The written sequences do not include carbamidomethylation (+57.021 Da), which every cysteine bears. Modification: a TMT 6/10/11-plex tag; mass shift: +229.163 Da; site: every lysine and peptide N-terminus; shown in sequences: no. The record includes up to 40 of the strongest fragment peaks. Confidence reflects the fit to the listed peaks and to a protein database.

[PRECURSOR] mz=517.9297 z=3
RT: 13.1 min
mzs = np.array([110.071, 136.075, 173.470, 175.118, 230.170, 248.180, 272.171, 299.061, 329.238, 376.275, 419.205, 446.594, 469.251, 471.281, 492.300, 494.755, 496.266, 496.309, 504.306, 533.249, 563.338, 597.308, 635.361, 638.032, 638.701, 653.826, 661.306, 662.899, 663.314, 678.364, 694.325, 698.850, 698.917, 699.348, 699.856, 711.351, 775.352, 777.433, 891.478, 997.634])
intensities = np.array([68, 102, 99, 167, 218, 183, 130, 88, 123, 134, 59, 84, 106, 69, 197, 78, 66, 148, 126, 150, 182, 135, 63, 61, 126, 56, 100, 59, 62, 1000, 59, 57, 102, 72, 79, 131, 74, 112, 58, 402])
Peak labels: imm(Y) 136.075, y(1) 175.118, tag ion 230.170, y(2) 272.171, b(1) 329.238, y(3) 419.205, y(4)-64 469.251, b(2) 492.300, y(4) 533.249, b(3) 563.338, y(5)-64 597.308, y(5) 661.306, b(4) 678.364, y(6)-64 711.351, y(6) 775.352, b(5) 777.433, b(6) 891.478
Peptide call: VYADVNQNM(+15.99)PR
Assignment confidence: very strong
PTMs: oxidation on M9
Elemental formula: C63[13C]4H107N18[15N]O21S
Monoisotopic mass: 1550.7714 Da
Precursor mass error: -2.7 ppm
Share of listed intensity explained: 57%
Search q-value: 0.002
Source protein: Casein kinase II subunit alpha (CTHT_0060510, G0SF20)
Position in protein: 95-105
Organism: Chaetomium thermophilum
Measured neutral mass: 1550.767 Da

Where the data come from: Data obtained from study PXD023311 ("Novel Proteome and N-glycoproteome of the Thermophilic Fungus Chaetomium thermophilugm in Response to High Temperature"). Species sampled: Thermochaetoides thermophila. The sample: strain: CGMCC 3.17990; material: mycelium; medium: CCM medium; time: 3 days growth; temperature: 30, 50 and 55 °C mixed in one TMT set; fraction: 4. enzyme=trypsin. MS instrument: Q Exactive Plus | fragmentation: HCD.